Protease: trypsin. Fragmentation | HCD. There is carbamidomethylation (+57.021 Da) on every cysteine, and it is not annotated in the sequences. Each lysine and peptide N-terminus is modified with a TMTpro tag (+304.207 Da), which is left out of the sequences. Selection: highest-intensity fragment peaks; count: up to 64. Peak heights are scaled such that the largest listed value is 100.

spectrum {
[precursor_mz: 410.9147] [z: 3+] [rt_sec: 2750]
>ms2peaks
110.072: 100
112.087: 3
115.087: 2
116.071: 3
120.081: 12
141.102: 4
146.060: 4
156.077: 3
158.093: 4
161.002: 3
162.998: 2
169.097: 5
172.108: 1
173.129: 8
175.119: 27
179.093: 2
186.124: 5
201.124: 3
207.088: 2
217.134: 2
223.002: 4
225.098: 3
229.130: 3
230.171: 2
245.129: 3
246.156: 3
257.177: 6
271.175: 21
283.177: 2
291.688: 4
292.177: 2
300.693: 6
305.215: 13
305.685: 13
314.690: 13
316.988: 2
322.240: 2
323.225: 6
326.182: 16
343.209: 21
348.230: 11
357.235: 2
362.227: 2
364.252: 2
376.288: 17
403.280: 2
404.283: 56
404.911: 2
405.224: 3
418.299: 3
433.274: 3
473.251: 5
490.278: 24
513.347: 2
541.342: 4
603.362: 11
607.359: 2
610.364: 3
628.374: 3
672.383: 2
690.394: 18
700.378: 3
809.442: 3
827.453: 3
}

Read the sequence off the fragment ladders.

Taking the precursor at m/z 410.9147 with its charge of 3+, we get a neutral mass of 1229.722 Da.

Beginning at water plus a proton (19.018), read the y ions from the C-terminus:
y1 175.119: +156.101 = R
y2 246.156: +71.037 = A
y3 343.209: +97.053 = P
y4 490.278: +147.069 = F
y5 603.362: +113.084 = L/I
y6 690.394: +87.032 = S
y7 827.453: +137.059 = H
Intact peptide (MH+) less the final y ion: 403.28 = V with the terminal +304.21

Reading the b ions from the N-terminus, with a proton (1.007) as the start:
b1 404.283: +403.276 = V with the terminal +304.21
b2 541.342: +137.059 = H
b3 628.374: +87.032 = S

Result: VHSIFPAR, 1229.721 Da (calculated). The ladders do not distinguish L from I.

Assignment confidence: 99%
Marked peaks:
110.072: Imm-H
112.087: Imm-R-NH3
120.081: Imm-F
141.102: internal PA-CO
158.093: y_1-NH3
169.097: internal PA
172.108: y_3++
173.129: internal SI-CO
175.119: y_1
201.124: internal SI
207.088: internal HS-H2O
217.134: internal FP-CO
225.098: internal HS
229.130: y_2-NH3
245.129: internal FP
246.156: y_2
271.175: b_2++
305.215: cleaved tag
305.685: b_3-H2O++
314.690: b_3++
326.182: y_3-NH3
343.209: y_3
362.227: b_4-H2O++
376.288: a_1
404.283: b_1
404.911: precursor-H2O+++
405.224: y_7-H2O++
473.251: y_4-NH3
490.278: y_4
513.347: a_2
541.342: b_2
603.362: y_5
610.364: b_3-H2O
628.374: b_3
672.383: y_6-H2O
690.394: y_6
809.442: y_7-H2O
827.453: y_7